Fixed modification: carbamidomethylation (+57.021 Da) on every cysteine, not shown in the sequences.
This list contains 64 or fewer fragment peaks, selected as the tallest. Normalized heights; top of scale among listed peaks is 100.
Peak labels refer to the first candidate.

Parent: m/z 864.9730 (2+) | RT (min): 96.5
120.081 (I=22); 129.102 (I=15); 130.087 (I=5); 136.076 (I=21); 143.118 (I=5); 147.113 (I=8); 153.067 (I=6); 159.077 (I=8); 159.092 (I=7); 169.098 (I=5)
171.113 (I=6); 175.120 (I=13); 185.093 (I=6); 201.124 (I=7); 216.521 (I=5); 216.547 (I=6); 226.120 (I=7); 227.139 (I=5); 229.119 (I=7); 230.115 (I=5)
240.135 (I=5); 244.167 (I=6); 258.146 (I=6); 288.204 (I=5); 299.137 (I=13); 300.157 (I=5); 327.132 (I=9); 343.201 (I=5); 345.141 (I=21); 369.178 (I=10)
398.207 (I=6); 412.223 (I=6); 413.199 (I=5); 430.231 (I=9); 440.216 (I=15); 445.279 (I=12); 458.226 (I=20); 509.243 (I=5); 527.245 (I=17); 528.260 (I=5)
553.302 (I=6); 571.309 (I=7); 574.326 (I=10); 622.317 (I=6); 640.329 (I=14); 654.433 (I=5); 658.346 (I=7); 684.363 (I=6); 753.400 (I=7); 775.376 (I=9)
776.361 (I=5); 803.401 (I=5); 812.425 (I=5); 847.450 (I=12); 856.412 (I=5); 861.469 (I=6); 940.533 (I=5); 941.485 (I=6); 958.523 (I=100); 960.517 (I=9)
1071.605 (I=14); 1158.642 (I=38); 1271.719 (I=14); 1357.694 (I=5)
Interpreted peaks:
ion	m/z
y1 +K	147.113
y4 +GLQ	445.279
y5 +E	574.326
y8 +STV	861.469
y9 +P	958.523
y10 +L	1071.605
y11 +S	1158.642
y12 +L	1271.719
b2 +SA	159.077
b3 +A	230.115
b4 +D	345.141
b5 +L	458.226
b6 +L	571.309
b7 +S	658.346
y1-H2O	129.102
y1-NH3	130.087
y2-NH3	258.146
y9-NH3	941.485
b4-H2O	327.132
b5-H2O	440.216
b6-H2O	553.302
b7-H2O	640.329
a5	430.231
internal-GL-CO	143.118
internal-GL	171.113
internal-PS	185.093
internal-LS	201.124
internal-DL	229.119
internal-ADL	300.157
Possible identities: {"SAADLLSLPSTVEGLQK": "confident, 99%"}
Molecular formula: C75H129N19O27 | Precursor error: +0.5 ppm | Explained intensity: 60% | Bonds covered: 11 of 16 | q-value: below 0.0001 | Source protein: EF-hand calcium-binding domain-containing protein 14 (Efcab14, Q8BGQ6) | Residues: 176-192 | Species: Mus musculus | Measured neutral mass: 1727.931 Da

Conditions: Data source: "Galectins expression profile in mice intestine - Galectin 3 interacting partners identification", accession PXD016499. Sample species: Mus musculus. Experimental condition: strain: C57BL/6; material: jejunum enterocytes. Enzymatic digestion was performed using trypsin. Spectra were acquired by HCD fragmentation.